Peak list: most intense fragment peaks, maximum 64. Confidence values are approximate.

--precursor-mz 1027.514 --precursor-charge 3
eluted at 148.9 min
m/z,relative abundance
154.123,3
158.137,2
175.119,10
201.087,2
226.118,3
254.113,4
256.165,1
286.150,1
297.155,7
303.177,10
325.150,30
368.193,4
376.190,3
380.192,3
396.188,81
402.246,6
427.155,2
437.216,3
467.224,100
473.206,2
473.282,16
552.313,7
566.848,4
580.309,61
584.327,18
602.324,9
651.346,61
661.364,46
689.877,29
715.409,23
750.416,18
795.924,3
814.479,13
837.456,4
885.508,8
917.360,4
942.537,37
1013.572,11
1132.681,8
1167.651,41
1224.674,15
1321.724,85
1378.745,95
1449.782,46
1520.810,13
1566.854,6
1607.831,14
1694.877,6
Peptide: [-17.0265]-QAAAAAIAVSSGSGSSSSSAAGPGPGAGAVLEAVQR
Assignment confidence: 0.99
Mods: cyclisation to pyroglutamate on the N-terminus
Calculated monoisotopic mass: 3079.5170 Da
Intensity explained: 95%
Cleavages seen: 24 of 35
Measured neutral mass: 3079.520 Da
Explained peaks: {"y_1": 175.119, "y_2": 303.177, "y_3": 402.246, "y_4": 473.282, "y_5": 602.324, "y_6": 715.409, "y_7": 814.479, "y_8": 885.508, "y_9": 942.537, "y_10": 1013.572, "y_12": 1167.651, "y_12 2+": 584.327, "y_13": 1224.674, "y_14": 1321.724, "y_14 2+": 661.364, "y_15": 1378.745, "y_15 2+": 689.877, "y_16": 1449.782, "y_17": 1520.810, "y_19": 1694.877, "b_3": 254.113, "b_4": 325.150, "b_5": 396.188, "b_6": 467.224, "b_7": 580.309, "b_8": 651.346, "b_9": 750.416, "y_2-NH3": 286.150, "y_18-NH3 2+": 795.924, "a_3": 226.118, "a_4": 297.155, "a_5": 368.193, "a_7": 552.313, "internal EA": 201.087, "internal AAI": 256.165, "internal PGPGA": 380.192, "internal PGPGAG": 437.216}

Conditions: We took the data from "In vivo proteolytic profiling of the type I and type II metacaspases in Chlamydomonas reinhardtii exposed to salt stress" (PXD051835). This sample is of Chlamydomonas reinhardtii origin. For digestion, trypsin was used. Data acquired on Q Exactive HF.